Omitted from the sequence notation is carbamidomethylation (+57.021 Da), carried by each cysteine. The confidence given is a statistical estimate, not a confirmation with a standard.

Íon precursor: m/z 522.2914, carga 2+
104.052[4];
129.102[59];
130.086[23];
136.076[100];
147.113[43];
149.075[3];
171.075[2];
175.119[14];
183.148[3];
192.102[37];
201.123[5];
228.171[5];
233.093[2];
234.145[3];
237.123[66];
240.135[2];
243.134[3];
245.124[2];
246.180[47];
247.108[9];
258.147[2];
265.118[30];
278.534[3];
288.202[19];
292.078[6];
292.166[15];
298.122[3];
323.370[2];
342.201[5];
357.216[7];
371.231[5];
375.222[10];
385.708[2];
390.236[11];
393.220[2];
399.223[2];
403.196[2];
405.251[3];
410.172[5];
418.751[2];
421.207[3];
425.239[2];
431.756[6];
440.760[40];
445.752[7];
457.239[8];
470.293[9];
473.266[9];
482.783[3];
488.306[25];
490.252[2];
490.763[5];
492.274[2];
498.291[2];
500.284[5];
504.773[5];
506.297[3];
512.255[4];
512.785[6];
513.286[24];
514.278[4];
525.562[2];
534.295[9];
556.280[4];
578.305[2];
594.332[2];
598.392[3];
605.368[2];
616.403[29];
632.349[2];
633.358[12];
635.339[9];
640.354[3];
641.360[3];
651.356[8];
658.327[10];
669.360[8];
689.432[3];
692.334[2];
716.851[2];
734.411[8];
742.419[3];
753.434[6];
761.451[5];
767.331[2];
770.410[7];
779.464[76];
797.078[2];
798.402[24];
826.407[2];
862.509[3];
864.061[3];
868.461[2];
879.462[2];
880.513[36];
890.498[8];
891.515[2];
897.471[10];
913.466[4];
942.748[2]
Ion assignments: imm(Y) 136.076; y(6) 779.464; a(2) 237.123; y(1)-H2O 129.102; y(2) 246.180; y(1) 147.113; y(7)++ 440.760; y(7) 880.513; b(2) 265.118; y(5) 616.403; y(4) 488.306; precursor-H2O++ 513.286; b(6) 798.402; y(1)-NH3 130.086; internal YK 292.166; y(6)++ 390.236; y(3) 375.222; b(7) 897.471; y(4)-H2O 470.293; b(2)-H2O 247.108; internal YKLE 534.295; b(5)-H2O 651.356; b(5) 669.360; y(3)-H2O 357.216; a(6) 770.410; y(7)-H2O++ 431.756; y(6)-H2O 761.451; internal KLE 371.231; b(3)-H2O 410.172; y(2)-H2O 228.171; internal LEV 342.201; b(4) 556.280; internal LE 243.134; internal YKL 405.251; y(7)-H2O 862.509; y(5)-H2O 598.392; a(5) 641.360; internal TYKL 506.297; b(7)-H2O 879.462
Best hit: YTYKLEVK
Estimated confidence: near certain, 99%
Not ruled out: nothing close
Mods: none | Elemental formula: C50H78N10O14 | Backbone bonds with an ion: 7 of 7

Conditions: Recorded for this sample: run type: standard. Precursors were fragmented using HCD. These are synthetic peptides, not a digest.